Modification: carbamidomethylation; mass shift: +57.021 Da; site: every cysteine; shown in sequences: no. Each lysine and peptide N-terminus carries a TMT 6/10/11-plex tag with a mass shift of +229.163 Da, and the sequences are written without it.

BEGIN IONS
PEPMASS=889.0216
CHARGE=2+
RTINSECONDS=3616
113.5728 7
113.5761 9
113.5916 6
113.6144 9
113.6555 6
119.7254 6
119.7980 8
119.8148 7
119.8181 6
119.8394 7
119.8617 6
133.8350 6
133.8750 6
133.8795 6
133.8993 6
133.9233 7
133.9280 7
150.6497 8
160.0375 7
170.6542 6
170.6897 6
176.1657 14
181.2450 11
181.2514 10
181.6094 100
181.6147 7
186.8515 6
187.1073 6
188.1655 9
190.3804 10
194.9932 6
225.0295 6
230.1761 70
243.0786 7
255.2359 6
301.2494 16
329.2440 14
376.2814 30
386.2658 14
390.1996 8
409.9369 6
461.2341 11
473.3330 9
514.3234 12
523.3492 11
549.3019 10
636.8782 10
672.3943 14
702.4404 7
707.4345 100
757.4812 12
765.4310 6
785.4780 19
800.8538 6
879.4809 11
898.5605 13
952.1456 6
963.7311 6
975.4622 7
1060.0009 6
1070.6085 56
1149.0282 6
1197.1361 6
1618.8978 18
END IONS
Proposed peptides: {"VGGATGLIGDPSFK": 0.99}
Calculated monoisotopic mass: 1776.0187 Da | Mass error: +5.6 ppm | Explained intensity: 38% | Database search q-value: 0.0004 | Organism: Escherichia coli | Stretches of unproven order: G3-A4, T5-G6, G9-D10, P11-S12
Annotated peaks: 301.2494 -> a1, 329.2440 -> b1, 376.2814 -> y1, 386.2658 -> b2, 514.3234 -> b4, 523.3492 -> y2, 672.3943 -> b6, 707.4345 -> y4, 757.4812 -> a7, 785.4780 -> b7, 879.4809 -> y6, 898.5605 -> b8, 1070.6085 -> b10

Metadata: The sample was obtained from Escherichia coli. Recorded for this sample: strain: DH5-alpha; material: cell lysate digest; medium: LB broth. Digestion enzyme: trypsin. Acquired on Orbitrap Fusion with HCD.